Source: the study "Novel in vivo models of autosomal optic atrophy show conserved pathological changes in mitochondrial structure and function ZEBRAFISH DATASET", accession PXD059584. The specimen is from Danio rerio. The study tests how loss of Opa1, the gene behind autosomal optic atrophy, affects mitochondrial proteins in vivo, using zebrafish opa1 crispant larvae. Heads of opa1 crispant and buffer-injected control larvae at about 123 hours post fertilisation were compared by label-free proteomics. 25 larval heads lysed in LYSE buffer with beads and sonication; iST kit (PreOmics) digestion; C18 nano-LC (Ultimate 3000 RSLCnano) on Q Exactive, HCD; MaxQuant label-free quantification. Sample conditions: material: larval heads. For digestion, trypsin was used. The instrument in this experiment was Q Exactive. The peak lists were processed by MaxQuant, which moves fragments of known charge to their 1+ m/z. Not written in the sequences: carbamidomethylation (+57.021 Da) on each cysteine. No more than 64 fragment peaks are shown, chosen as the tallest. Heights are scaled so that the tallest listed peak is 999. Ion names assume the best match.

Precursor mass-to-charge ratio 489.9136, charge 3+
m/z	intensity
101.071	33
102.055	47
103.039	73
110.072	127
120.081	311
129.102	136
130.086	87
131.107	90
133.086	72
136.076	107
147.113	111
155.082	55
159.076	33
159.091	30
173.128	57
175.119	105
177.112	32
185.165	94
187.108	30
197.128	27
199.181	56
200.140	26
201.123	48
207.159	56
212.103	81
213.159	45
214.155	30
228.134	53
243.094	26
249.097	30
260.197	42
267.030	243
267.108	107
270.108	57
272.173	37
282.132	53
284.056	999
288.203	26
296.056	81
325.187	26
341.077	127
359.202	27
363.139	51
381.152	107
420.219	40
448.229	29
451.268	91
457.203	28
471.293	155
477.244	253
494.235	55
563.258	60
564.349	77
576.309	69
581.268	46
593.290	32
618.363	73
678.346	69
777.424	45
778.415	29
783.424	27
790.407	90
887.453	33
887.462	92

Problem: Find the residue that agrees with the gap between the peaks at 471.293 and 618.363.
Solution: Observed difference: 147.070. Matching residue: phenylalanine (F). Residue mass: 147.068.

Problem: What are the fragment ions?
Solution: 147.113 (y(1)) | 260.197 (y(2)) | 471.293 (y(4)) | 618.363 (y(5)) | 790.407 (y(7)) | 887.462 (y(8)) | 267.108 (b(2)) | 381.152 (b(3)) | 494.235 (b(4)) | 581.268 (b(5)) | 129.102 (y(1)-18) | 130.086 (y(1)-17) | 249.097 (b(2)-18) | 363.139 (b(3)-18) | 563.258 (b(5)-18) | 282.132 (b(5)-18^2+) | 102.055 (a(1)) | 270.108 (PGD internal) | 325.187 (PNL internal) | 110.072 (immonium H) | 120.081 (immonium F)

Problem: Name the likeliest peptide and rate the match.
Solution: EHNISPGDFPNLK
Est. probability: 99%

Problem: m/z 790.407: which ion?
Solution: m/z 790.407 is assigned as y(7), that is, the last 7 residues (GDFPNLK), charge 1+.